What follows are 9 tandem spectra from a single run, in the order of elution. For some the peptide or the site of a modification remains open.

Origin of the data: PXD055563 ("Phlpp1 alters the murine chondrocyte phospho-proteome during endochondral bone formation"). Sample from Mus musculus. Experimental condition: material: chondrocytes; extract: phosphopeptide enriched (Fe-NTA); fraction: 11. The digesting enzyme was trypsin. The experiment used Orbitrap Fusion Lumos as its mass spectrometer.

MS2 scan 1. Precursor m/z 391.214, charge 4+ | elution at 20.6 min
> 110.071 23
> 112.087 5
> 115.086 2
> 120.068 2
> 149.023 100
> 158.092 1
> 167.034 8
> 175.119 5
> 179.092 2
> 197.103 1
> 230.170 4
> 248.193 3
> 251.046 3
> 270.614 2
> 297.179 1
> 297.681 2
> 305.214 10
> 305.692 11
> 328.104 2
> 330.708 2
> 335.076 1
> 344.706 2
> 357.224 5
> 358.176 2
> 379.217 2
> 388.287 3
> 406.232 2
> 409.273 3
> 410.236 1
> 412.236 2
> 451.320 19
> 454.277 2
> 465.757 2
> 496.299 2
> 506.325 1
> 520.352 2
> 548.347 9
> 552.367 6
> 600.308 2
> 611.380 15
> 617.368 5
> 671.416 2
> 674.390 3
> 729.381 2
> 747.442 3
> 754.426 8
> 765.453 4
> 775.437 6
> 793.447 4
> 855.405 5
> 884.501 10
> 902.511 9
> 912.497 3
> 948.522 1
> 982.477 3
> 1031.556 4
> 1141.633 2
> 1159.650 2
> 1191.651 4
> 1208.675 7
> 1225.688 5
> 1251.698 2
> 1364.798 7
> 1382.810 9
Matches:
  (+304.21)-SRS(+79.97)ASHTK(+304.21) [0.90]
  (+304.21)-S(+79.97)RSASHTK(+304.21) [0.05]
Same sequence; the site is what is uncertain.
Modified residues: a TMTpro tag on the N-terminus, phosphorylation on S3 and a TMTpro tag on K8
Calculated mass: 1560.8271 Da
Assignments (best match): y(1) +K(+304.21) = 451.320, y(2) +T = 552.367, b(2) +(+304.21)-SR = 548.347, b(3)++ +S(+79.97) = 358.176, y(3)-H2O = 671.416, b(3)-H3PO4 = 617.368, b(4)-H3PO4++ = 344.706, b(5)-H3PO4 = 775.437, b(5)-H2O = 855.405, b(6)-H3PO4 = 912.497, a(2) = 520.352, imm. H = 110.071, imm. R-NH3 = 112.087, cleaved tag = 305.214

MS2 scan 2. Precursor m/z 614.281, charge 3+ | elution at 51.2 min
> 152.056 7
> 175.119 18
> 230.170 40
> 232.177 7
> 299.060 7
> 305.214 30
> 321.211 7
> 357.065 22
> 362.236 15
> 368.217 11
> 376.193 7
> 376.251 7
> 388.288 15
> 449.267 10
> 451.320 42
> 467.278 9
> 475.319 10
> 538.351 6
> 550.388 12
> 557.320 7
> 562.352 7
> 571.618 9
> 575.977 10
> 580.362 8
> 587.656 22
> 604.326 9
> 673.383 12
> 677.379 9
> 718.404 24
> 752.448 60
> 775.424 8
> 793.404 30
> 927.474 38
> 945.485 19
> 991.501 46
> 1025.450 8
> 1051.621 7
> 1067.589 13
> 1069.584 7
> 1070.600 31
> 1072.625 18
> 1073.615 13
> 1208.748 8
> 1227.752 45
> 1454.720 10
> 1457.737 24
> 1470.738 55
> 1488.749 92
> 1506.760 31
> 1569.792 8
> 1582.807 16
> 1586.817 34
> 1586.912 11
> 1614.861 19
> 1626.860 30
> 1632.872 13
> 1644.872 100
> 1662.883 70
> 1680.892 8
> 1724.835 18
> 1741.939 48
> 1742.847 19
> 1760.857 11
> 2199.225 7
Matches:
  (+304.21)-GLQDGLRS(+79.97)SS(+79.97)NSR [0.45]
  (+304.21)-GLQDGLRS(+79.97)S(+79.97)SNSR [0.30]
  (+304.21)-GLQDGLRSS(+79.97)S(+79.97)NSR [0.05]
  (+304.21)-GLQDGLRS(+79.97)SSNS(+79.97)R [0.05]
Same sequence; the site is what is uncertain.
Assignments (best match): y(1) +R = 175.119, y(3) +NS = 376.193, b(1) +(+304.21)-G = 362.236, b(2) +L = 475.319, b(4) +QD = 718.404, b(5) +G = 775.424, y(9)-H3PO4 = 1025.450, b(8)-H3PO4++ = 557.320, cleaved tag = 305.214

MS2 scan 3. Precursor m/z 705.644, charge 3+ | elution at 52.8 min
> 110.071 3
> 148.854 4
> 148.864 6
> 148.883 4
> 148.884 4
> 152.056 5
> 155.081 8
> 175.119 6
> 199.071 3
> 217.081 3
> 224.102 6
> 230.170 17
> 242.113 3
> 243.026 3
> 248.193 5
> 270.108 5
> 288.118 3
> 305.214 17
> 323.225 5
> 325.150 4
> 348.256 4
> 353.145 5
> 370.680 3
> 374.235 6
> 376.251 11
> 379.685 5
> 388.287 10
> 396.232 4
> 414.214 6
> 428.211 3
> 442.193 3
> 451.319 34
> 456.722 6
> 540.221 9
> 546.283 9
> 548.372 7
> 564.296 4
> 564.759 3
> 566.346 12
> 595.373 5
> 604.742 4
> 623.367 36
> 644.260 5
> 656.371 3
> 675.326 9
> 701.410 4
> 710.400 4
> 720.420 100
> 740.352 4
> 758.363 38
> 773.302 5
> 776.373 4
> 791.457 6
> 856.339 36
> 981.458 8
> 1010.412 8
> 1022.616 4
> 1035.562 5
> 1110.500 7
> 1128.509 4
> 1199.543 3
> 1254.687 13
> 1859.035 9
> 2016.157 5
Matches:
  (+304.21)-S(+79.97)GDET(+79.97)PGSEAPGDK(+304.21) [0.90]
  (+304.21)-S(+79.97)GDETPGS(+79.97)EAPGDK(+304.21) [0.10]
Same sequence; the site is what is uncertain.
Modified residues: a TMTpro tag on the N-terminus, phosphorylation on S1, phosphorylation on T5 and a TMTpro tag on K14
Calculated mass: 2113.9103 Da
Assignments (best match): y(1) +K(+304.21) = 451.319, y(2) +D = 566.346, y(3) +G = 623.367, y(4) +P = 720.420, y(5) +A = 791.457, y(5)++ = 396.232, b(3) +(+304.21)-S(+79.97)GD = 644.260, b(4) +E = 773.302, b(3)-H3PO4 = 546.283, b(4)-H3PO4 = 675.326, b(5)-H3PO4 = 856.339, b(7)-H3PO4 = 1010.412, internal PG = 155.081, internal SE-H2O = 199.071, internal SE = 217.081, internal PGS-H2O = 224.102, internal PGS = 242.113, internal PGD = 270.108, internal SEA = 288.118, internal PGSEA = 442.193, cleaved tag = 305.214

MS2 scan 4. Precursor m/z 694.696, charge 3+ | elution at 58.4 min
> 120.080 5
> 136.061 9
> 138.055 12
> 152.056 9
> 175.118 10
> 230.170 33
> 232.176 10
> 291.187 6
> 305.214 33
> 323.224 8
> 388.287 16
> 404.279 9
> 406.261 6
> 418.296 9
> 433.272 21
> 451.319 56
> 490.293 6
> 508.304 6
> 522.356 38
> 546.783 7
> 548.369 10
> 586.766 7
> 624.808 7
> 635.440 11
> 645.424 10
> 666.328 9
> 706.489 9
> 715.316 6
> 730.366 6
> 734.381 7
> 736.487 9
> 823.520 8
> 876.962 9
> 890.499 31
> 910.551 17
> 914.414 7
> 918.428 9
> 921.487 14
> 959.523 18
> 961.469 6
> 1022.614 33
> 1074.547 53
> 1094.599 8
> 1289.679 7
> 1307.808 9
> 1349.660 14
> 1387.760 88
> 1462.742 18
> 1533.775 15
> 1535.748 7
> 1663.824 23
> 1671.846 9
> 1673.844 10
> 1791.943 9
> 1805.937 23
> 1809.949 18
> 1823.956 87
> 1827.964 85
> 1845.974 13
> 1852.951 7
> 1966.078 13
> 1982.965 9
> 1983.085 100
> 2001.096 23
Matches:
  (+304.21)-LNRSDS(+79.97)DSSTLAK(+304.21) [0.95]
Modified residues: a TMTpro tag on the N-terminus, phosphorylation on S6 and a TMTpro tag on K13
Calculated mass: 2081.0651 Da
Assignments: y(1) +K(+304.21) = 451.319, y(2) +A = 522.356, y(3) +L = 635.440, y(4) +T = 736.487, y(5) +S = 823.520, y(6) +S = 910.551, b(1) +(+304.21)-L = 418.296, b(5) = 890.499, b(7)++ +S(+79.97)D = 586.766, y(8)-H3PO4 = 1094.599, b(6)-H3PO4 = 959.523, b(7)-H3PO4 = 1074.547, b(9)-H3PO4++ = 624.808, b(10)-H3PO4 = 1349.660, b(10)-H2O++ = 715.316, b(11)-H3PO4 = 1462.742, b(12)-H3PO4 = 1533.775, cleaved tag = 305.214

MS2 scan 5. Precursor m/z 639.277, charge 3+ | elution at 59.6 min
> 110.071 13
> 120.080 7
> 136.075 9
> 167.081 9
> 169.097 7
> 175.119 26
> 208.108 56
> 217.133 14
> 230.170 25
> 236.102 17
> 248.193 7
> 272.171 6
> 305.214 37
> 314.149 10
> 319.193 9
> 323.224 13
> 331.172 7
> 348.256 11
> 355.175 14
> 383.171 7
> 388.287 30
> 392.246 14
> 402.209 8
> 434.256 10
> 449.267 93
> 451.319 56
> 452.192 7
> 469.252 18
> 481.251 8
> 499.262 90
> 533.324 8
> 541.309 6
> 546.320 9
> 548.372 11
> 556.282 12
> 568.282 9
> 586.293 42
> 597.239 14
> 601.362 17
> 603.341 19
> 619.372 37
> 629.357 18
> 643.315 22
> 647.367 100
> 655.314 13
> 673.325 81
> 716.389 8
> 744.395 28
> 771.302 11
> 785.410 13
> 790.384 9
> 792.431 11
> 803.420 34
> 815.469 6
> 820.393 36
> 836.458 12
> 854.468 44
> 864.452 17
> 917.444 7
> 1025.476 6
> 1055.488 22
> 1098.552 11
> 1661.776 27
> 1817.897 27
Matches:
  (+304.21)-SGPTSS(+79.97)PFSSPASS(+79.97)R [0.55]
  (+304.21)-SGPTSS(+79.97)PFSSPAS(+79.97)SR [0.30]
  (+304.21)-SGPTS(+79.97)SPFSSPASS(+79.97)R [0.05]
Same sequence; the site is what is uncertain.
Assignments (best match): y(1) +R = 175.119, y(5) = 597.239, y(7) +SS = 771.302, b(1) +(+304.21)-S = 392.246, b(2) +G = 449.267, b(3) +P = 546.320, b(4) +T = 647.367, y(3)-H3PO4 = 331.172, y(4)-H3PO4 = 402.209, y(5)-H3PO4 = 499.262, y(6)-H3PO4 = 586.293, y(7)-H3PO4 = 673.325, y(8)-H3PO4 = 820.393, y(9)-H3PO4 = 917.444, b(4)-H2O = 629.357, b(5)-H2O = 716.389, b(6)-H3PO4 = 803.420, a(4) = 619.372, internal PA = 169.097, imm. F = 120.080, cleaved tag = 305.214

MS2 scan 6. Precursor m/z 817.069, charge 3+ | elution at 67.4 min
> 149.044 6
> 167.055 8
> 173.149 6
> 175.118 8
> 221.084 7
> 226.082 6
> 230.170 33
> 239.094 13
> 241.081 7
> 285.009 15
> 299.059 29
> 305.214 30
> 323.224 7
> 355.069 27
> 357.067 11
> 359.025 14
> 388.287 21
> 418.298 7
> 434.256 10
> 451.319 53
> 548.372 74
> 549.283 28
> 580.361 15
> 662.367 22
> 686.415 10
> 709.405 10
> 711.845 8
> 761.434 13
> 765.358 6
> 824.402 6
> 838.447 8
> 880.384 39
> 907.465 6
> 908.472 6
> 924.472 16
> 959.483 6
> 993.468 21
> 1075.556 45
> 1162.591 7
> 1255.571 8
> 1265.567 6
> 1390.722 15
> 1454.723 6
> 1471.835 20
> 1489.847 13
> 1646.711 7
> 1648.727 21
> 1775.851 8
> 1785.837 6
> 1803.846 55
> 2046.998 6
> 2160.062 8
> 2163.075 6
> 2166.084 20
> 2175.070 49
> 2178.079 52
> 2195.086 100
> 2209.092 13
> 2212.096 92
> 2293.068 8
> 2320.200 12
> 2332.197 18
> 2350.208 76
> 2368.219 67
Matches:
  (+304.21)-EDSEDLLC(+57.02)RPQSS(+79.97)PK(+304.21) [0.90]
  (+304.21)-EDSEDLLC(+57.02)RPQS(+79.97)SPK(+304.21) [0.10]
Same sequence; the site is what is uncertain.
Modified residues: a TMTpro tag on the N-terminus, carbamidomethylation on C8, phosphorylation on S13 and a TMTpro tag on K15
Calculated mass: 2448.1853 Da
Assignments (best match): y(1) +K(+304.21) = 451.319, y(2) +P = 548.372, b(1) +(+304.21)-E = 434.256, b(2) +D = 549.283, b(4) +SE = 765.358, b(5) +D = 880.384, b(6) +L = 993.468, b(9)++ +LC(+57.02)R = 711.845, b(11)++ +PQ = 824.402, y(10)-H3PO4 = 1471.835, y(14)-H3PO4++ = 959.483, b(13)-H3PO4 = 1803.846, cleaved tag = 305.214

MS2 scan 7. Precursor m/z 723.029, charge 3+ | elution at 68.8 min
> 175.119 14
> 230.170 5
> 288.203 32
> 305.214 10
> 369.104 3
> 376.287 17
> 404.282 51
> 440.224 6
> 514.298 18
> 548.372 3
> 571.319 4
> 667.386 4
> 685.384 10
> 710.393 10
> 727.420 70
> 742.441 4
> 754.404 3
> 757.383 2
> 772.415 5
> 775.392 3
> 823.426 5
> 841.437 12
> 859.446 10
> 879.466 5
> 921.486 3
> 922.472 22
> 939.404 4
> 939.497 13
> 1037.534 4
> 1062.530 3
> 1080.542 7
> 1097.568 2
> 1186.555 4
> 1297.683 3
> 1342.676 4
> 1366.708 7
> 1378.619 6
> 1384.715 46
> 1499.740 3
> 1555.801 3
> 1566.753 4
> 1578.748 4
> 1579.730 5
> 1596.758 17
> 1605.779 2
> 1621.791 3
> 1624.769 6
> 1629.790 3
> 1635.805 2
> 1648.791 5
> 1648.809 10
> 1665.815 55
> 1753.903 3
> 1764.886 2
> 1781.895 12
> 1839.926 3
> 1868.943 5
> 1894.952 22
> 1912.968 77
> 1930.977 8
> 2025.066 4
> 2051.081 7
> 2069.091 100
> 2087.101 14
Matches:
  (+304.21)-VPS(+79.97)DSSLGTPDGRPELR [0.95]
Modified residues: a TMTpro tag on the N-terminus and phosphorylation on S3
Calculated mass: 2166.0643 Da
Assignments: y(1) +R = 175.119, y(2) +L = 288.203, y(4) +PE = 514.298, y(6) +GR = 727.420, y(8) +PD = 939.497, y(10) +GT = 1097.568, y(12) +SL = 1297.683, y(13) +S = 1384.715, y(14) +D = 1499.740, b(1) +(+304.21)-V = 404.282, y(6)-NH3 = 710.393, y(8)-H2O = 921.486, y(8)-NH3 = 922.472, y(10)-NH3 = 1080.542, y(13)-H2O = 1366.708, y(16)-H3PO4 = 1665.815, b(4)-H3PO4 = 685.384, b(5)-H3PO4 = 772.415, b(6)-H3PO4 = 859.446, b(6)-H2O = 939.404, b(11)-H3PO4 = 1342.676, b(13)-H3PO4 = 1555.801, b(15)-H3PO4 = 1781.895, a(1) = 376.287, internal GRPE = 440.224, cleaved tag = 305.214

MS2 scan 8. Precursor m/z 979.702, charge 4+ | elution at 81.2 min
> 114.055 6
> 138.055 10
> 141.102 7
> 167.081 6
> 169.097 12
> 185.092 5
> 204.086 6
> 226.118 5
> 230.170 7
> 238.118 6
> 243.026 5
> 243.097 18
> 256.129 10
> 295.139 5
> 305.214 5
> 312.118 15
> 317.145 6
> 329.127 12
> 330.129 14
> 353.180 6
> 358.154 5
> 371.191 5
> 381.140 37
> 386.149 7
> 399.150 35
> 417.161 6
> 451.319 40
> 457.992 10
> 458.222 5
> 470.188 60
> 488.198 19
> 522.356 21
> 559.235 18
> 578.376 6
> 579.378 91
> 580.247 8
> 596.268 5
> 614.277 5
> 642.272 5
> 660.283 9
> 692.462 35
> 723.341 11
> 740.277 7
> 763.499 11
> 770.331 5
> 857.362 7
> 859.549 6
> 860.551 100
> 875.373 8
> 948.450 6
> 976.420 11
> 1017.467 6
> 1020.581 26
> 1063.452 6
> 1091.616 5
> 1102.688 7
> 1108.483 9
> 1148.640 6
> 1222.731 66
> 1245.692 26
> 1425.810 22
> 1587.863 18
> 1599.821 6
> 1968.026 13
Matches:
  (+42.01)-AESSAATQSPS(+79.97)VSSSSSGAEPSALGGGGGSPGAC(+57.02)PALGAK(+304.21) [0.25]
  (+42.01)-AESSAATQSPSVSSSSSGAEPSALGGGGGS(+79.97)PGAC(+57.02)PALGAK(+304.21) [0.25]
  (+42.01)-AESSAATQSPSVS(+79.97)SSSSGAEPSALGGGGGSPGAC(+57.02)PALGAK(+304.21) [0.10]
  (+42.01)-AESSAATQS(+79.97)PSVSSSSSGAEPSALGGGGGSPGAC(+57.02)PALGAK(+304.21) [0.10]
  anything else [0.30]
Same sequence; the site is what is uncertain.
Assignments (best match): y(1) +K(+304.21) = 451.319, y(2) +A = 522.356, y(3) +G = 579.378, y(4) +L = 692.462, y(5) +A = 763.499, y(6) +P = 860.551, y(7) +C(+57.02) = 1020.581, y(8) +A = 1091.616, y(9) +G = 1148.640, y(10) +P = 1245.692, b(1) +(+42.01)-A = 114.055, b(2) +E = 243.097, b(3) +S = 330.129, b(4) +S = 417.161, b(5) +A = 488.198, b(6) +A = 559.235, b(7) +T = 660.283, b(9) +QS = 875.373, y(16)-H2O = 1599.821, y(20)-H2O = 1968.026, b(3)-H2O = 312.118, b(4)-H2O = 399.150, b(5)-H2O = 470.188, b(7)-H2O = 642.272, b(8)-H2O = 770.331, b(9)-H2O = 857.362, internal PA-CO = 141.102, internal SP-H2O = 167.081, internal PA = 169.097, internal SP = 185.092, internal PGA = 226.118, internal PSA-H2O = 238.118, internal PSA = 256.129, internal TQS = 317.145, internal AC(+57.02)P = 329.127, internal PGAC(+57.02) = 386.149, cleaved tag = 305.214

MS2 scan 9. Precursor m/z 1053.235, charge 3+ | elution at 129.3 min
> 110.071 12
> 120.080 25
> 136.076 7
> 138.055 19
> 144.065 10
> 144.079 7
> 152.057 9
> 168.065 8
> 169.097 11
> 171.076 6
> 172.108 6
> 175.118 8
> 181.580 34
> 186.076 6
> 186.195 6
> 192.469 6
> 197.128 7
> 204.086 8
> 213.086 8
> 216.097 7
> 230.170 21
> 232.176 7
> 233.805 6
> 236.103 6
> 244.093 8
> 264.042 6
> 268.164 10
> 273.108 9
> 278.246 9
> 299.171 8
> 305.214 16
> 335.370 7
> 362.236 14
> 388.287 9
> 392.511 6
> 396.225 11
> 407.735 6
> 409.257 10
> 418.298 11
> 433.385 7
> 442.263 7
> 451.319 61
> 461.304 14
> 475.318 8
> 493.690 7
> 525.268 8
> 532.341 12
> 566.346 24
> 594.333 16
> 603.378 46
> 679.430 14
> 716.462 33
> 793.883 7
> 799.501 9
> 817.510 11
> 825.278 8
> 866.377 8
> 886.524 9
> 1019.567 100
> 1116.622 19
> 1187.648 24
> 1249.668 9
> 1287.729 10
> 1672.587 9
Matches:
  (+304.21)-GVAALTSDPAVQAIVLDTAS(+79.97)DVLDK(+304.21) [0.65]
  (+304.21)-GVAALTSDPAVQAIVLDT(+79.97)ASDVLDK(+304.21) [0.30]
Same sequence; the site is what is uncertain.
Assignments (best match): y(1) +K(+304.21) = 451.319, y(2) +D = 566.346, y(3) +L = 679.430, b(1) +(+304.21)-G = 362.236, b(2) +V = 461.304, b(3) +A = 532.341, b(4) +A = 603.378, b(5) +L = 716.462, b(6) +T = 817.510, b(8) +SD = 1019.567, b(9) +P = 1116.622, b(10) +A = 1187.648, y(9)-H3PO4 = 1249.668, b(6)-H2O = 799.501, b(7)-H2O = 886.524, internal PA = 169.097, internal DP = 213.086, internal PAV = 268.164, internal AVQ = 299.171, internal PAVQ = 396.225, cleaved tag = 305.214